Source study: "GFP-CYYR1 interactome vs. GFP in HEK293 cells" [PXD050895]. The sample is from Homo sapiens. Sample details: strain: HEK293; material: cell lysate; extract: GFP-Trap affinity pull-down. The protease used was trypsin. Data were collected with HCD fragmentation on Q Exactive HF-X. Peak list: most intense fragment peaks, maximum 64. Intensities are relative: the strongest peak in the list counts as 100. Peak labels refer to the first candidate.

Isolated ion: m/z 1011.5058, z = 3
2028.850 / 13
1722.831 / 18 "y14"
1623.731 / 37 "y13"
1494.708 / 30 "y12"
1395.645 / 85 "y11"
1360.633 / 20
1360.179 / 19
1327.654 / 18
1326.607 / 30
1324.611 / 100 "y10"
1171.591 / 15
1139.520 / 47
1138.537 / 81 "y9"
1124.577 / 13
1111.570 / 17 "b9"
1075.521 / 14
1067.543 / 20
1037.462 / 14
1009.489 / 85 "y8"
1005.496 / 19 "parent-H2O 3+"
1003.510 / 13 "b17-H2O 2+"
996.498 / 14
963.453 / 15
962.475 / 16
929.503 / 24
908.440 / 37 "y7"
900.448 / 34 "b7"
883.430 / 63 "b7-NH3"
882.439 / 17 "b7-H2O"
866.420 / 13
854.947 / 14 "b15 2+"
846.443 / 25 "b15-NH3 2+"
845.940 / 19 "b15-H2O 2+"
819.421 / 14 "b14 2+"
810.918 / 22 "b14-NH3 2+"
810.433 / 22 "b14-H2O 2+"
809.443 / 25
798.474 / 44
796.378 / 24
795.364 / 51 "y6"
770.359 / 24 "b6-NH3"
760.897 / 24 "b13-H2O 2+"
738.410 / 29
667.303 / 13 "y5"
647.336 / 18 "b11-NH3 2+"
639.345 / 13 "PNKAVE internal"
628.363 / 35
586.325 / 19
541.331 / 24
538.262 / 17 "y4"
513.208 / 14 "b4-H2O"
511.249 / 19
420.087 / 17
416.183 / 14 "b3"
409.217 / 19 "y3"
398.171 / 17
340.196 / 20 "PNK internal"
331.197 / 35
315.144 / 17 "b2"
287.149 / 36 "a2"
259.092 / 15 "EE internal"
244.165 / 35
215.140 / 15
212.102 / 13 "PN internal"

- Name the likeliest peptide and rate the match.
  QWTDKQLPNKAVEVAWETLQEEFSR, probability 0.99

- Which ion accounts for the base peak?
  The annotation at m/z 1324.611 is y10, which stands for the last 10 residues (WETLQEEFSR), charge 1+.

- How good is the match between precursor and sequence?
  Using the theoretical m/z of 1011.5086, one obtains an error of -2.8 ppm.

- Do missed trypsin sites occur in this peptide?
  Uncut after K5 and K10; total 2.

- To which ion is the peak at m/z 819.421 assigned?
  The peak at m/z 819.421 belongs to b14 2+, i.e. the first 14 residues (QWTDKQLPNKAVEV), charge 2+.